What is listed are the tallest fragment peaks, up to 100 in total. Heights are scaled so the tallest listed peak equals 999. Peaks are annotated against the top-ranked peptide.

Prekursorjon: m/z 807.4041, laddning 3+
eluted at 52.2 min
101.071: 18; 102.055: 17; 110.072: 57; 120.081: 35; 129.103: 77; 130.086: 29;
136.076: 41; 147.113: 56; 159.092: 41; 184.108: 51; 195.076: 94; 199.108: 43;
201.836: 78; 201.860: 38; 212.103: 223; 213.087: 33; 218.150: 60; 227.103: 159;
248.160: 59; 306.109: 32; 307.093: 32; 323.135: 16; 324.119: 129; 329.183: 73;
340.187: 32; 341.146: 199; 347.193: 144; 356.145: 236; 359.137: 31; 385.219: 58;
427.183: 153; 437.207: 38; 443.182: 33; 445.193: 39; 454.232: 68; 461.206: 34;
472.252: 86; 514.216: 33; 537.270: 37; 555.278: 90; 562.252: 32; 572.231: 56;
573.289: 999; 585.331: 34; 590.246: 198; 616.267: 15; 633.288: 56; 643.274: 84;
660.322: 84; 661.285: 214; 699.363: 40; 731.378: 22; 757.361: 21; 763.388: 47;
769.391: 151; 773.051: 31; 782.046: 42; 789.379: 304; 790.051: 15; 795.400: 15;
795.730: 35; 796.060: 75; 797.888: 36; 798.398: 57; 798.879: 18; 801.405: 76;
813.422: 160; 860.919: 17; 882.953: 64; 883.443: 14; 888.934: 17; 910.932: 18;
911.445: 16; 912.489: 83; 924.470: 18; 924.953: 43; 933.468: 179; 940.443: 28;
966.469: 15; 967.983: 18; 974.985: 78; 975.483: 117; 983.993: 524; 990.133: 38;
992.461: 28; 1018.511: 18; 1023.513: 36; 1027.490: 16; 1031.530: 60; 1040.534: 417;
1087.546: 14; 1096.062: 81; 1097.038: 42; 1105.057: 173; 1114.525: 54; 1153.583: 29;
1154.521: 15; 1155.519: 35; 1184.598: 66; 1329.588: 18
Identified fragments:
- y1, 147.113
- y2, 248.160
- y3, 385.219
- y4, 472.252
- y5, 585.331
- y7, 813.422
- y8, 912.489
- y11, 1184.598
- y15^2, 882.953
- y16^2, 933.468
- y17^2, 983.993
- y19^2, 1105.057
- y20^2, 1153.583
- y20^3, 769.391
- b2, 212.103
- b3, 341.146
- b4, 454.232
- b5, 555.278
- b9^2, 537.270
- b17^2, 974.985
- y1-H2O, 129.103
- y1-NH3, 130.086
- y9-NH3, 1023.513
- y16-H2O^2, 924.470
- y16-NH3^2, 924.953
- y17-NH3^2, 975.483
- y18-H2O^2, 1031.530
- y19-H2O^2, 1096.062
- b2-NH3, 195.076
- b3-H2O, 323.135
- b3-NH3, 324.119
- b4-NH3, 437.207
- b17-NH3^2, 966.469
- a2, 184.108
- prec-H2O^3, 801.405
- internal PE-CO, 199.108
- internal PE, 227.103
- internal PEI, 340.187
- immonium Q, 101.071
- immonium E, 102.055
- immonium H, 110.072
- immonium F, 120.081
- immonium Y, 136.076
Possible peptides:
* NPEITTNRFYGSQVNNISHTK | confident, 99%
Intensity explained: 46%
Cleavages seen: 15 of 20
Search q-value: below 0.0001
Protein match: Actin nucleation-promoting factor WASL (Wasl, Q91YD9)
Protein's organism: Mus musculus
Observed mass: 2419.190 Da
Order not fixed by the main ion series: N7-F9, G11-Q13

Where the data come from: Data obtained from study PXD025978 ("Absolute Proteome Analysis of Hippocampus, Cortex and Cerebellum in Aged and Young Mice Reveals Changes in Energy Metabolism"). Species of origin: Mus musculus. Label-free total protein approach proteomics comparing young (1 month) and aged (22 month) mouse brains. Hippocampus, frontal cortex and cerebellum from five animals per age group were analysed to assess age-related changes in energy metabolism and neurotransmission proteins. Sample conditions: strain: C57BL/10J; extract: SDS lysate, MED FASP LysC and trypsin digest. The sample was digested using trypsin. Tandem mass spectra were obtained on Q Exactive HF by means of HCD fragmentation.